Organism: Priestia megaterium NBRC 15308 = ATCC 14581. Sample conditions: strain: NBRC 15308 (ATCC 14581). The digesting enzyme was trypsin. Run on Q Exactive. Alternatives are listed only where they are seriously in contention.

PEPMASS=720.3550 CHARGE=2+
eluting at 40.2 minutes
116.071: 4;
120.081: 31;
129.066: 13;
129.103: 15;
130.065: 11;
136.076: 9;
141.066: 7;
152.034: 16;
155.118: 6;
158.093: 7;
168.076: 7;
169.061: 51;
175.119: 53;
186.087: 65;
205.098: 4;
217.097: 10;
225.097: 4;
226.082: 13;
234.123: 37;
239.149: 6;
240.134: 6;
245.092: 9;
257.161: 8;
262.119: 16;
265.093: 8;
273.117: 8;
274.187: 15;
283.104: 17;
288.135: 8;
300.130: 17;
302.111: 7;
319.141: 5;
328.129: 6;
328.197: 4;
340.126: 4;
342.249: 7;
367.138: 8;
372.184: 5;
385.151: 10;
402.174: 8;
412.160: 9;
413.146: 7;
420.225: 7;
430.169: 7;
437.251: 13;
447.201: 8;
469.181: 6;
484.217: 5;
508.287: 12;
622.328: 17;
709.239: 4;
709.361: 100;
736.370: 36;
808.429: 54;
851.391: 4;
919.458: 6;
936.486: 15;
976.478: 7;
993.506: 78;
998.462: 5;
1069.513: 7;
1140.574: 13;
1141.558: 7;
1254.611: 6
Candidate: GQNFGQVSNAYVR, probability 0.99
PTMs: none | Theoretical neutral mass: 1438.6953 Da | Precursor error: +0.1 ppm | Cleavages seen: 11 of 12 | Measured neutral mass: 1438.695 Da | Residues the ladder does not order: G1-Q2
Interpreted peaks: 709.36 -> y6, 993.51 -> y9, 186.09 -> b2, 808.43 -> y7, 175.12 -> y1, 169.06 -> b2-17, 234.12 -> internal NF-28, 120.08 -> imm. F, 300.13 -> b3, 622.33 -> y5, 283.10 -> b3-17, 262.12 -> internal NF, 274.19 -> y2, 936.49 -> y8, 437.25 -> y3, 1140.57 -> y10, 508.29 -> y4, 136.08 -> imm. Y, 447.20 -> b4, 257.16 -> y2-17, 273.12 -> internal SNA, 158.09 -> a2, 168.08 -> b2-18, 976.48 -> y9-17, 430.17 -> b4-17, 420.23 -> y3-17, 1254.61 -> y11, 919.46 -> y8-17, 372.18 -> internal GQVS, 319.14 -> internal NFG, 205.10 -> internal FG